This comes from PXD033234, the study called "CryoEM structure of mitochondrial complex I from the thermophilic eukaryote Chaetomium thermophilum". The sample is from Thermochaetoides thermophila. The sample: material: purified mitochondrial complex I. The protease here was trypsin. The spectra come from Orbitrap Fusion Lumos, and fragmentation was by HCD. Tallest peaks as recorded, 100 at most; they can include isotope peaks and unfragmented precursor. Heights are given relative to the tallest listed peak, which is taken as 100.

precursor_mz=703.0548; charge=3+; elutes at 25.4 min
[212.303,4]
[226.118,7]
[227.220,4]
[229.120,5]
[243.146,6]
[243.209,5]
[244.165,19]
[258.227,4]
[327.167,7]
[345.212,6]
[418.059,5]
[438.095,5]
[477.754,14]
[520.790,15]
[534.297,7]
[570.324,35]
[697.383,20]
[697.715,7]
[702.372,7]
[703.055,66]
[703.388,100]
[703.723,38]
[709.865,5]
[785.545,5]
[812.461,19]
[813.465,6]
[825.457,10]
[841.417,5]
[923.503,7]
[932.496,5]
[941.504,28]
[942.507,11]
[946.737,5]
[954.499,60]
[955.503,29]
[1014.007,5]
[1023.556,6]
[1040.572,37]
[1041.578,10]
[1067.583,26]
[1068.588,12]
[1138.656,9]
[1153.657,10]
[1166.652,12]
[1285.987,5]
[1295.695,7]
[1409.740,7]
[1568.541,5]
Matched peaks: 244.165 y2, 345.212 y3, 570.324 y5, 812.461 y7, 941.504 y8, 1040.572 y9, 520.790 y9++, 1153.657 y10, 825.457 b7, 954.499 b8, 477.754 b8++, 1067.583 b9, 534.297 b9++, 1166.652 b10, 1295.695 b11, 1409.740 b12, 932.496 b16++, 923.503 y8-H2O, 1023.556 y9-NH3, 1138.656 a10, 697.383 prec-NH3+++, 703.055 prec+++, 226.118 PQ internal, 243.146 NK internal, 327.167 PQT internal, 697.715 prec-NH3+++ isotope, 703.388 prec+++ isotope, 703.723 prec+++ 2nd isotope, 813.465 y7 isotope, 942.507 y8 isotope, 955.503 b8 isotope, 1041.578 y9 isotope, 1068.588 b9 isotope
Suggested sequence: ILREQQGEIVENKPQTPK
Reliability: near certain, 99%
Modified residues: none; Bonds covered: 9 of 17; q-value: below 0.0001; Protein: Transmembrane protein (CTHT_0012080, G0S123); Protein positions: 131-148; Taxon: Chaetomium thermophilum; Precursor neutral mass: 2106.143 Da; Stretches of unproven order: I1-G7, P14-Q15, P17-K18